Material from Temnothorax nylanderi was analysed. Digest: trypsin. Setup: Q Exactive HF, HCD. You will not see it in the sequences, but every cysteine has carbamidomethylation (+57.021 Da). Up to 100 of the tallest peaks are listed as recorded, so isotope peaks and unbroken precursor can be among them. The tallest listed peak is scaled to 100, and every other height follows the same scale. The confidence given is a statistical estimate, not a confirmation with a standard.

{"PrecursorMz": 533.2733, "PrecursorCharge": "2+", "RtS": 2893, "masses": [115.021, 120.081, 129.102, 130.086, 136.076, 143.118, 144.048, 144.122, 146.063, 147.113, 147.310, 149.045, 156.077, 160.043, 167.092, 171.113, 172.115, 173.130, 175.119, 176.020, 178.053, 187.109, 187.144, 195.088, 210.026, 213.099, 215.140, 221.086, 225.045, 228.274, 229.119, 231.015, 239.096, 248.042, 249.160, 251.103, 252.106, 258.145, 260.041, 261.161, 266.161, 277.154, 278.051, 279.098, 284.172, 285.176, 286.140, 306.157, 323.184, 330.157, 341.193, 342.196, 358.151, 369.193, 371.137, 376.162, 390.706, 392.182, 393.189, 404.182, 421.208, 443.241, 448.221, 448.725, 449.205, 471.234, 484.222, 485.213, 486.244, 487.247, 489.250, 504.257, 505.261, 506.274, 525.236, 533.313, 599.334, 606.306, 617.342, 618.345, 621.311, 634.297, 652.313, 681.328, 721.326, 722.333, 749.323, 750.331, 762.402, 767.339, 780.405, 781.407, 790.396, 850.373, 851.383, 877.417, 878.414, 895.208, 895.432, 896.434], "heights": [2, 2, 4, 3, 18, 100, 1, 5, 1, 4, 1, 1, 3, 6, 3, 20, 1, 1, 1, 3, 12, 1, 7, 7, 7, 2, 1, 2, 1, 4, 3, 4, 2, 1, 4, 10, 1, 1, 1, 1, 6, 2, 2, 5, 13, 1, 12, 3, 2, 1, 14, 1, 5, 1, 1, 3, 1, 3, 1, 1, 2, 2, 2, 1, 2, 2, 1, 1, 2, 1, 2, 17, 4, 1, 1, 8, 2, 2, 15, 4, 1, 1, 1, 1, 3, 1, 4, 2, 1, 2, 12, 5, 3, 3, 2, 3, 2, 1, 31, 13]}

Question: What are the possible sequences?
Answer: GIDYLYGHK (confidence 0.99)

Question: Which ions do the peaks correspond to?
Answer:
129.10  y1-H2O+
130.09  y1-NH3+
136.08  imm. Y
143.12  a2+
144.12  a2+ 13C
147.11  y1+
167.09  int(GH-CO)
171.11  b2+
172.12  b2+ 13C
195.09  int(GH)
229.12  int(ID)
249.16  int(YL-CO)
251.10  int(DY-CO)
252.11  int(DY-CO) 13C
258.15  a3+
266.16  y2-H2O+
277.15  int(YL)
279.10  int(DY)
284.17  y2+
285.18  y2+ 13C
286.14  b3+
323.18  y3-H2O+
341.19  y3+
342.20  y3+ 13C
358.15  int(YGH)
390.71  y6++
392.18  int(IDY)
393.19  int(IDY) 13C
421.21  a4+
448.22  y7++
448.73  y7++ 13C
449.21  b4+
471.23  int(LYGH)
486.24  y4-H2O+
487.25  y4-H2O+ 13C
504.26  y4+
505.26  y4+ 13C
617.34  y5+
618.35  y5+ 13C
780.41  y6+
781.41  y6+ 13C
877.42  y7-H2O+
878.41  y7-H2O+ 13C
895.43  y7+
896.43  y7+ 13C

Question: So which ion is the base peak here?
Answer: m/z 143.118 is identified as a2+, representing the first 2 residues (GI), charge 1+, minus CO.

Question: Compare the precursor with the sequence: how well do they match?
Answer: The theoretical m/z is 533.2718, which gives an error of +2.8 ppm.

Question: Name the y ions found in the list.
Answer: y1, y2, y3, y4, y5, y6 and y7.

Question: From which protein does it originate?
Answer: Uncharacterized protein LOC112456293 (LOC112456293, A0A6J1PXE4, Temnothorax curvispinosus), residues 966 to 974; number of other genes with the same peptide: 1.